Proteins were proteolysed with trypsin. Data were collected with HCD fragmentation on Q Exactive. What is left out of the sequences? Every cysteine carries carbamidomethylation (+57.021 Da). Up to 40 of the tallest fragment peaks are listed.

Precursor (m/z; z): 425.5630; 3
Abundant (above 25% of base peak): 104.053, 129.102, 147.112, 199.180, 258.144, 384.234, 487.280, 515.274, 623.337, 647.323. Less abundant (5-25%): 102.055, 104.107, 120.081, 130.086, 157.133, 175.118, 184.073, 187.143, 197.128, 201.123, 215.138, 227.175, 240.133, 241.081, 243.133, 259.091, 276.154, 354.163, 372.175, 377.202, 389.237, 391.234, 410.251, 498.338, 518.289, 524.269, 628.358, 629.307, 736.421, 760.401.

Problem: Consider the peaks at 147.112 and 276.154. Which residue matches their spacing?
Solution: Delta = 129.042; match: glutamate (E) (residue mass 129.043).

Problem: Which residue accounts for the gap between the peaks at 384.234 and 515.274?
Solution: The match is methionine (M): gap 131.040, residue mass 131.040.

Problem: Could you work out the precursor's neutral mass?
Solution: The value is 1273.667 Da, the product of (m/z − 1.00728) and 3.

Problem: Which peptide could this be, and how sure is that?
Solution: RINMIEELEK
Probability: 99%

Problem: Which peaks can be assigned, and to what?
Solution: imm(E) 102.055 | imm(M) 104.053 | y1-H2O 129.102 | y1-NH3 130.086 | y1 147.112 | IE-CO internal 215.138 | EE-H2O internal 241.081 | IE internal 243.133 | b4²⁺ 258.144 | EE internal 259.091 | y2 276.154 | IEE-H2O internal 354.163 | IEE internal 372.175 | b3 384.234 | y3 389.237 | a4 487.280 | b4 515.274 | b5 628.358 | y5-H2O 629.307 | y5 647.323 | y6 760.401
Probably co-isolated: LLVFTEK, charge 2, m/z 425.26; its peaks: b2 227.175 | y3 377.202 | y4 524.269 | y5 623.337 | y6 736.421